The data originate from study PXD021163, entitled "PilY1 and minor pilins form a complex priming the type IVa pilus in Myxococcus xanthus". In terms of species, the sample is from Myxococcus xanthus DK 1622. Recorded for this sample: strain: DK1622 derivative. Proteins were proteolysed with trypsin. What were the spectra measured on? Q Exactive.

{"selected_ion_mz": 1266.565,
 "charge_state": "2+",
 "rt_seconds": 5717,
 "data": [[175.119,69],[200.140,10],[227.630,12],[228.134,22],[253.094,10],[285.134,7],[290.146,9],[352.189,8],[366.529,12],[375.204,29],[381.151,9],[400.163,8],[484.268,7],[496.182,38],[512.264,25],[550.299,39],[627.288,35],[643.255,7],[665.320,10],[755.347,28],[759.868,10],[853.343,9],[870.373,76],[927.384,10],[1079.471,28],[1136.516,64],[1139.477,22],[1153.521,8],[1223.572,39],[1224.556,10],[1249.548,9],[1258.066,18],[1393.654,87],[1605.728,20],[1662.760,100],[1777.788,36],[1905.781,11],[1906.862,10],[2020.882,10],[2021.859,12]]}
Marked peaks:
- y1, 175.12
- y2, 290.15
- y4, 550.30
- y5, 665.32
- y9, 1136.52
- y12, 1393.65
- y14, 1605.73
- y15, 1662.76
- y16, 1777.79
- y18, 2020.88
- y19²⁺, 1079.47
- b2, 228.13
- b3, 375.20
- b4, 512.26
- b5, 627.29
- b6, 755.35
- b7, 870.37
- b8, 927.38
- b10, 1139.48
- b7-NH3, 853.34
- a2, 200.14
- a4, 484.27
- parent-NH3²⁺, 1258.07
- int(HD), 253.09
- int(FH), 285.13
- int(HDQ), 381.15
- int(FHD), 400.16
- int(HDQN[Deamidated]), 496.18
Putative peptide: NLFHDQN[Deamidated]GPDGLSPMGWDFIDR
Estimated probability: 0.99
Mods: deamidation on N7; Formula: C112H158N30O36S; Theoretical neutral mass: 2531.1176 Da; Intensity explained: 85%; Observed mass: 2531.115 Da